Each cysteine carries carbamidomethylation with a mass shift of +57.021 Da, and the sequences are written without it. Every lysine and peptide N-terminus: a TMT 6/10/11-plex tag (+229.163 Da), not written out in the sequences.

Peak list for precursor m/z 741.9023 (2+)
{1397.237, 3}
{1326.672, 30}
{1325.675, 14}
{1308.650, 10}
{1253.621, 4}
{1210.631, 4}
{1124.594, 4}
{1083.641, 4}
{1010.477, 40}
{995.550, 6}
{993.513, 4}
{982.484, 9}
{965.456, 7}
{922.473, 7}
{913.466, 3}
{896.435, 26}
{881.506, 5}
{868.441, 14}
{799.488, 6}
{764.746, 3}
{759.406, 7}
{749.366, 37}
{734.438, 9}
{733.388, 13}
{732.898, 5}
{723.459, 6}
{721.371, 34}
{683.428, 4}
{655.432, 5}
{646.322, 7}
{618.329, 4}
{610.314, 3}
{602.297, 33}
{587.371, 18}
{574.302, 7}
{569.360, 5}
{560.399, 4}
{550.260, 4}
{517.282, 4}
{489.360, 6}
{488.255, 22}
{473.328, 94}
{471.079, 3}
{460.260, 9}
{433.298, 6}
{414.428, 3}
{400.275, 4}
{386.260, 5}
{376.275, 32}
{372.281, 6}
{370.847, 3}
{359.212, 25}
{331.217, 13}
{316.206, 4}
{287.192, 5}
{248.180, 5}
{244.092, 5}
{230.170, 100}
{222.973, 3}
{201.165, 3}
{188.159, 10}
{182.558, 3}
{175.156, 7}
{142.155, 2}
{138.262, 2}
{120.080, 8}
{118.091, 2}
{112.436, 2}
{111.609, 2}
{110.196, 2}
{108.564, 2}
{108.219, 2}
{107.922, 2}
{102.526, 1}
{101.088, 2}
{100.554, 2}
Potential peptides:
#1 EENFFNPK | confident
Modified residues: only the fixed ones
Chemical formula: C63[13C]8H105N13[15N]2O19
Calculated mass: 1481.7920 Da
Error: -1.3 ppm
Matched intensity: 70%
Protein: Insulin-like growth factor 2 mRNA-binding protein 2 (Igf2bp2, Q5SF07)
Observed mass: 1481.790 Da
Residues the ladder does not order: none
Peak labels:
120.08  immonium F
230.17  cleaved tag
244.09  int(EN)
331.22  a1
359.21  b1
376.28  y1
460.26  a2
473.33  y2
488.26  b2
569.36  y3-H2O
574.30  a3
587.37  y3
602.30  b3
721.37  a4
732.90  precursor-H2O^2
733.39  precursor-NH3^2
734.44  y4
749.37  b4
868.44  a5
881.51  y5
896.44  b5
982.48  a6
995.55  y6
1010.48  b6
1124.59  y7

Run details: Sampled organism(s): Mus musculus. Ex vivo enhanced RNA interactome capture (eRIC) was used to define the RNA-bound proteomes of mouse brain, kidney and liver, comparing UV-crosslinked organ cryosections with non-crosslinked controls and with the total proteome input. The sample: strain: C57BL/6J; genotype: wild type. Enzyme used for proteolysis: trypsin. The instrument in this experiment was Orbitrap Fusion Lumos.